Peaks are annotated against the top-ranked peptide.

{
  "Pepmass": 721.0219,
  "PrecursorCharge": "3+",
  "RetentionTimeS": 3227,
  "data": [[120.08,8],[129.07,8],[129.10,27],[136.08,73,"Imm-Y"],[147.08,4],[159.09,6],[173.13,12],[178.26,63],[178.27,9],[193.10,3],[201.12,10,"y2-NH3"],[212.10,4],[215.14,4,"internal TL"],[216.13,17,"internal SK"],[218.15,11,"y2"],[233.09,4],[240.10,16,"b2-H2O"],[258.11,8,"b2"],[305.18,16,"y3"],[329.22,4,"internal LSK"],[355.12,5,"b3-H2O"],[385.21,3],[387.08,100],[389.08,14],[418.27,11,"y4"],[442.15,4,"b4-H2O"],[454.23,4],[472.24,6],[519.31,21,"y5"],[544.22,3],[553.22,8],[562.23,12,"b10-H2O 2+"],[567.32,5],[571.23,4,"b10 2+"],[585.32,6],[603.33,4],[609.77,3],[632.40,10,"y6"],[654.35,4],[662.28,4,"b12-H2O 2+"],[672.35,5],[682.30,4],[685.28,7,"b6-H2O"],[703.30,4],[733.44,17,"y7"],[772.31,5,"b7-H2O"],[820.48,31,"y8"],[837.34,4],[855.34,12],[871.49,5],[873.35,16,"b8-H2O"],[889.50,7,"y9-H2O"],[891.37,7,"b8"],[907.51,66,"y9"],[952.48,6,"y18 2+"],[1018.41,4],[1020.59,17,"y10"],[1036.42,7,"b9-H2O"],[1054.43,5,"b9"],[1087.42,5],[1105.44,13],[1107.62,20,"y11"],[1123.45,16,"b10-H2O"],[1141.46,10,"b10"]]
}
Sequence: EQDSKDSTYSLSSTLTLSKA [confident]
PTMs: none | Theoretical neutral mass: 2160.0434 Da | Matched intensity: 56% | Order not shown by the fragments: E1-Q2, D3-T8, K19-A20

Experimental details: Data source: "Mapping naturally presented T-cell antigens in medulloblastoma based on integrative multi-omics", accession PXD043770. Taxonomy: Homo sapiens. Recorded for this sample: material: brain tumor tissue; clinical group: medulloblastoma; extract: HLA class II immunoprecipitation (Tü39 and L243). Protease: none. Acquired on Orbitrap Fusion Lumos with HCD.